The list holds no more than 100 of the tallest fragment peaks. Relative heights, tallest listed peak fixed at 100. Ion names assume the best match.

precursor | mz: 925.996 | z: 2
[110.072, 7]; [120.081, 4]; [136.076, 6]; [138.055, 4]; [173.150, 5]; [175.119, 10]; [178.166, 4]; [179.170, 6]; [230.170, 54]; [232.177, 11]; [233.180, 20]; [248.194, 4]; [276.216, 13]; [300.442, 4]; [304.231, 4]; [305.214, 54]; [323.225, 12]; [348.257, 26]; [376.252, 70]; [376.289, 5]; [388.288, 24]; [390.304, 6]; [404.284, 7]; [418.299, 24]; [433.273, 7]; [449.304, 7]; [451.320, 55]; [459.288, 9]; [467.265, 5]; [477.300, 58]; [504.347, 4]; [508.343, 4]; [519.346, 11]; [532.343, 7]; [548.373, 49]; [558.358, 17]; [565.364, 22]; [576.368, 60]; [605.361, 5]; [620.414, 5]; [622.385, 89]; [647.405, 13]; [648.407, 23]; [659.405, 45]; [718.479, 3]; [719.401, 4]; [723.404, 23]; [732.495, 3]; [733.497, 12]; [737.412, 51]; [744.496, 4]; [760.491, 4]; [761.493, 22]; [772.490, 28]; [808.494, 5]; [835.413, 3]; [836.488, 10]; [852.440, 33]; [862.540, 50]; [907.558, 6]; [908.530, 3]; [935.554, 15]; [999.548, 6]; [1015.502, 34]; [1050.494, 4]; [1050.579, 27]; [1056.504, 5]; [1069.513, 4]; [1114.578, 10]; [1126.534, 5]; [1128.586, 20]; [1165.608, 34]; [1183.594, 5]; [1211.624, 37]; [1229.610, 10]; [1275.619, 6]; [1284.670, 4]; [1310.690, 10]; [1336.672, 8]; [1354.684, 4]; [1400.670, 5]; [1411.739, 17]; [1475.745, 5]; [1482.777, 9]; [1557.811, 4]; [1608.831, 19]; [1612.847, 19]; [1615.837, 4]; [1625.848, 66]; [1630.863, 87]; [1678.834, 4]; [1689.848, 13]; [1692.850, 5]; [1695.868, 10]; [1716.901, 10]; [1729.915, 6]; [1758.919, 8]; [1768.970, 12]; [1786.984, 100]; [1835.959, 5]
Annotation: 451.320: y1 +K(+304.21); 565.364: y2 +N; 622.385: y3 +G; 737.412: y4 +D; 852.440: y5 +D; 1015.502: y6 +Y; 1128.586: y7 +L; 1275.619: y8 +M(+15.99); 1475.745: y10 +TV; 376.252: b1 +(+304.21)-A; 477.300: b2 +T; 576.368: b3 +V; 723.404: b4 +M(+15.99); 836.488: b5 +L; 999.548: b6 +Y; 1114.578: b7 +D; 1229.610: b8 +D; 1400.670: b10 +GN; 605.361: y3-NH3; 719.401: y4-H2O; 835.413: y5-NH3; 1211.624: y8-CH4SO; 1310.690: y9-CH4SO; 1411.739: y10-CH4SO; 459.288: b2-H2O; 558.358: b3-H2O; 659.405: b4-CH4SO; 772.490: b5-CH4SO; 935.554: b6-CH4SO; 1050.579: b7-CH4SO; 1165.608: b8-CH4SO; 1336.672: b10-CH4SO; 348.257: a1; 449.304: a2; 548.373: a3; 808.494: a5; 136.076: immonium Y; 305.214: whole tag
Match: (+304.21)-ATVM(+15.99)LYDDGNK(+304.21)
How sure: 99%
Intensity explained: 54%
Bonds covered: 10 of 10
Source protein: Vasodilator-stimulated phosphoprotein (VASP, P50552)
Protein positions: 11-21
Protein's organism: Homo sapiens
Measured neutral mass: 1849.977 Da
Order taken from the database: none

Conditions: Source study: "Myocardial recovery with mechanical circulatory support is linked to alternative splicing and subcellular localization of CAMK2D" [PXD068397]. Sample organism: Homo sapiens. Digestion enzyme: trypsin. For these measurements the instrument was Q Exactive HF-X. Fragment m/z values are singly charged equivalents where a charge could be assigned, and as recorded otherwise.